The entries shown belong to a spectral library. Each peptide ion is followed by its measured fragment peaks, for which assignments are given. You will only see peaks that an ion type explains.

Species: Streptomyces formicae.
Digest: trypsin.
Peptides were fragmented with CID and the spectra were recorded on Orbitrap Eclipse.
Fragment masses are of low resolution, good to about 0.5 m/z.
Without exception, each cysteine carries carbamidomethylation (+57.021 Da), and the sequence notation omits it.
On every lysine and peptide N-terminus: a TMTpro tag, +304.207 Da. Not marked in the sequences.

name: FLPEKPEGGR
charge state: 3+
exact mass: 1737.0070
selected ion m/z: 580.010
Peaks
289.18: 14.00% <y3>, 452.29: 7.70% <b1>, 474.29: 33.15% <y6++>, 498.23: 4.49% <y5-NH3>, 515.26: 7.85% <y5>, 565.38: 13.40% <b2>, 574.10: 5.40% <prec-H2O+++>, 587.31: 6.85% <y8++>,
612.61: 39.28% <b5++>, 643.85: 9.01% <y9++>, 725.43: 27.11% <b7++>, 782.44: 6.04% <b9++>, 791.42: 100.00% <b4>, 1173.72: 5.94% <y8>, 1174.71: 2.00% <y8 M+1>
P(correct): 99%

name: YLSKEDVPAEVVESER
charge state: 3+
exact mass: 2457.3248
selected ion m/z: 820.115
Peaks
391.20: 5.84% <y3>, 468.22: 6.20% <b1>, 550.77: 4.79% <b4++>, 581.43: 4.76% <b2>, 672.90: 100.00% <b6++>, 718.39: 6.42% <y6>, 722.43: 43.70% <b7++>, 806.38: 5.03% <b9++>,
871.04: 16.82% <b10++>, 920.56: 14.87% <b11++>, 939.34: 10.68% <y14++>, 996.52: 17.26% <y15++>, 1015.52: 48.85% <y9>, 1016.51: 19.23% <y9 M+1>, 1034.61: 11.39% <b13++>, 1078.15: 4.86% <b14++>,
1114.55: 58.01% <y10>, 1142.59: 9.41% <b15++>, 1443.85: 4.87% <b7>
P(correct): 99%